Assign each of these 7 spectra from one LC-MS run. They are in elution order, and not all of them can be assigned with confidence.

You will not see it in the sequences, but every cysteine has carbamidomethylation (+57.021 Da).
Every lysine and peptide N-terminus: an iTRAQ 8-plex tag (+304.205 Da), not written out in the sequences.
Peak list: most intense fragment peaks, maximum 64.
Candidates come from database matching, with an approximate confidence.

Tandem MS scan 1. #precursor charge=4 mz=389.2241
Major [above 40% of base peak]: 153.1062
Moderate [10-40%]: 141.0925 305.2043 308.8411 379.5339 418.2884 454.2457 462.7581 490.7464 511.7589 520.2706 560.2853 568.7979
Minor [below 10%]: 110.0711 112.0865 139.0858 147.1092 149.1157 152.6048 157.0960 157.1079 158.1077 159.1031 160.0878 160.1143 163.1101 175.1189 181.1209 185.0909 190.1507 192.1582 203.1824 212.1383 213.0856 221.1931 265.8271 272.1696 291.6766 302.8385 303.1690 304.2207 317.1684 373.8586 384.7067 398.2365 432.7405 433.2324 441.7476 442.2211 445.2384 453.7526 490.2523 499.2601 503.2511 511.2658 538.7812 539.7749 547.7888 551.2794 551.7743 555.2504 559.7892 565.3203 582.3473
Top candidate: LPDEGRPGRPR
Assignment confidence: strong
Calculated mass: 1552.8741 Da; Mass error: -4.4 ppm; Matched intensity: 42%; Source protein: Aminopeptidase NAALADL1 (C7M84_003070, A0A423TP75); Order taken from the database: G5-R6, P7-R9
Marked peaks: 175.1189 is y1; 272.1696 is y2; 582.3473 is y5; 291.6766 is y5(2+); 398.2365 is y7(2+); 265.8271 is y7(3+); 462.7581 is y8(2+); 308.8411 is y8(3+); 520.2706 is y9(2+); 568.7979 is y10(2+); 379.5339 is y10(3+); 157.1079 is y1-18; 565.3203 is y5-17; 453.7526 is y8-18(2+); 454.2457 is y8-17(2+); 511.2658 is y9-18(2+); 511.7589 is y9-17(2+); 559.7892 is y10-18(2+); 560.2853 is y10-17(2+); 185.0909 is PD-28 internal; 213.0856 is PD internal; 555.2504 is PDEGR internal; 112.0865 is immonium R-17

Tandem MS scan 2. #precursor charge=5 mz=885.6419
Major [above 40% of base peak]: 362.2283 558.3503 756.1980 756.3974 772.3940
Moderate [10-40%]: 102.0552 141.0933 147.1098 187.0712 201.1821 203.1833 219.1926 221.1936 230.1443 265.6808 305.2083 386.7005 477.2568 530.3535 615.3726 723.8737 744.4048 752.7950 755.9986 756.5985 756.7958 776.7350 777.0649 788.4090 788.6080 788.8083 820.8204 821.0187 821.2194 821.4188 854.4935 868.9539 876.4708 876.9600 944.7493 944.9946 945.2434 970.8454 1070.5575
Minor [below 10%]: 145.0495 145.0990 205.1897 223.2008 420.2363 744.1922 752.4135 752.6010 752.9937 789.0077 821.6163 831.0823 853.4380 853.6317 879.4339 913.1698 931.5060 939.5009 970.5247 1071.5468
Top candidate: no reliable match

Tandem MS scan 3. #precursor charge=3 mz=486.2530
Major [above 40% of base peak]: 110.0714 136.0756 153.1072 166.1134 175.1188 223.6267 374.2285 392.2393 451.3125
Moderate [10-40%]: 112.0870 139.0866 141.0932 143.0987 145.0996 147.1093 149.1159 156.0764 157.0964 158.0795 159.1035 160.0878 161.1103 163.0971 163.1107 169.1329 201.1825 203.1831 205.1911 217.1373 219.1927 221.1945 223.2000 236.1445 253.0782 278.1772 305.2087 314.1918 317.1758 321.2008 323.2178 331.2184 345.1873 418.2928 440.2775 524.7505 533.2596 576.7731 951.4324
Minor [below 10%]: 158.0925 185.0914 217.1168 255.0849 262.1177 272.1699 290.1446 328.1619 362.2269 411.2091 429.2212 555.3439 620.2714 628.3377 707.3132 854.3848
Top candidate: SPPFYDDRR
Assignment confidence: moderate
Marked peaks: 175.1188 is y1; 331.2184 is y2; 166.1134 is y2(2+); 223.6267 is y3(2+); 533.2596 is y8(2+); 392.2393 is b1; 158.0925 is y1-17; 314.1918 is y2-17; 429.2212 is y3-17; 707.3132 is y5-17; 854.3848 is y6-17; 951.4324 is y7-17; 524.7505 is y8-17(2+); 620.2714 is PPFYD internal; 112.0870 is immonium R-17; 136.0756 is immonium Y

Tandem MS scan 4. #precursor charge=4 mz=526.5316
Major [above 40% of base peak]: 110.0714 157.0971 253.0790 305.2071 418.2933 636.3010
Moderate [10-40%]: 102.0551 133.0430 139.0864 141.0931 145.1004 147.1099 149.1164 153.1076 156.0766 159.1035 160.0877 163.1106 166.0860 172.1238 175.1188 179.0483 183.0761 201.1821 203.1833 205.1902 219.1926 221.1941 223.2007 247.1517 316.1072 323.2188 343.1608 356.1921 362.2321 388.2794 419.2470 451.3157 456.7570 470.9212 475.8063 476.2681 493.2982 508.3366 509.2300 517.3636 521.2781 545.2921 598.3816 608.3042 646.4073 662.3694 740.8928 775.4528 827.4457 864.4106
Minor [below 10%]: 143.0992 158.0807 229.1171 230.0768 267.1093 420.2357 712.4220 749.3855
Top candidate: unknown

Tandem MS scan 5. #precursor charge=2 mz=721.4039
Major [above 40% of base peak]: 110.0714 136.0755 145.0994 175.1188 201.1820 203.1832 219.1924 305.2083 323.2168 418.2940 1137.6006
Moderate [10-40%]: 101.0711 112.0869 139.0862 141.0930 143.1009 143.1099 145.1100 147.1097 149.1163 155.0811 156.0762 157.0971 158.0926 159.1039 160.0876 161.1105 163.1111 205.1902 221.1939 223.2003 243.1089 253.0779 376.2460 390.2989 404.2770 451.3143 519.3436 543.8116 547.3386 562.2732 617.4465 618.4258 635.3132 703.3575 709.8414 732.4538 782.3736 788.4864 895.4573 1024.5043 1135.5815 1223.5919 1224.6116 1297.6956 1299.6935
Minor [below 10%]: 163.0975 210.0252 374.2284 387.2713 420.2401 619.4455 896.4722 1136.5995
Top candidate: LELQYQTSR
Assignment confidence: moderate
Marked peaks: 175.1188 is y1; 782.3736 is y6; 895.4573 is y7; 1024.5043 is y8; 418.2940 is b1; 547.3386 is b2; 788.4864 is b4; 158.0926 is y1-17; 390.2989 is a1; 519.3436 is a2; 101.0711 is immonium Q; 112.0869 is immonium R-17; 136.0755 is immonium Y

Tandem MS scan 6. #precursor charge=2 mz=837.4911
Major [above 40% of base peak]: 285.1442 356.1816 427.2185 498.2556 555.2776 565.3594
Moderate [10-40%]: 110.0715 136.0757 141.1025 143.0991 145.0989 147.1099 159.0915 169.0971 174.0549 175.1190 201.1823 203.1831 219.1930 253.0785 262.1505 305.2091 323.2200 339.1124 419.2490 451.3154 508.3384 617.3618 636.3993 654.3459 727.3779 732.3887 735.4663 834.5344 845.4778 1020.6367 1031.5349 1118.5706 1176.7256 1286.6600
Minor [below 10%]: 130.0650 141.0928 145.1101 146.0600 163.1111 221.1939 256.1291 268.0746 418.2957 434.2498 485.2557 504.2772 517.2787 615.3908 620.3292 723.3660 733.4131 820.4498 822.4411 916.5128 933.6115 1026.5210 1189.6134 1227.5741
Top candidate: GYESVVARGK
Assignment confidence: strong
Calculated mass: 1672.9722 Da; Mass error: -2.7 ppm; Matched intensity: 16%; Order taken from the database: G1-E3, A7-R8
Marked peaks: 451.3154 is y1; 508.3384 is y2; 735.4663 is y4; 834.5344 is y5; 933.6115 is y6; 1020.6367 is y7; 654.3459 is b3; 723.3660 is b4-18; 822.4411 is b5-18; 136.0757 is immonium Y; 305.2091 is tag ion

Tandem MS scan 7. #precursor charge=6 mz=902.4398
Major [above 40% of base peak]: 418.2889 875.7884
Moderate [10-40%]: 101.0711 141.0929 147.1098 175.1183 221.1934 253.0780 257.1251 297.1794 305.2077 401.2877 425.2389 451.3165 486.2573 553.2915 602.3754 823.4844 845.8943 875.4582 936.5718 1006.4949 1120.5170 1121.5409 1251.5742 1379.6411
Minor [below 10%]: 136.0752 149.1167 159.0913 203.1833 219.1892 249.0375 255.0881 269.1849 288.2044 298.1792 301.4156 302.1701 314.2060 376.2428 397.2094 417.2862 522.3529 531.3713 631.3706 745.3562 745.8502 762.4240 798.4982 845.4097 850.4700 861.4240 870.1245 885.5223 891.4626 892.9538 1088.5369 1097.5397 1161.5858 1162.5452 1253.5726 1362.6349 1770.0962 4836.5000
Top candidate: not identified

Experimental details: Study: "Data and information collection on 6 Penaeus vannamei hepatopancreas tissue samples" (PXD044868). Sample source (organism): Penaeus vannamei. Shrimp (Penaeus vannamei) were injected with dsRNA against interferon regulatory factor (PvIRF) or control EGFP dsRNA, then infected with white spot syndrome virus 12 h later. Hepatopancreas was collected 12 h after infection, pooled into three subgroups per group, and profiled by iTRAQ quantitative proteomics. Recorded for this sample: material: hepatopancreas; treatment: white spot syndrome virus infection; time: 12 h post infection. The proteins were cleaved with trypsin. The data come from Q Exactive HF.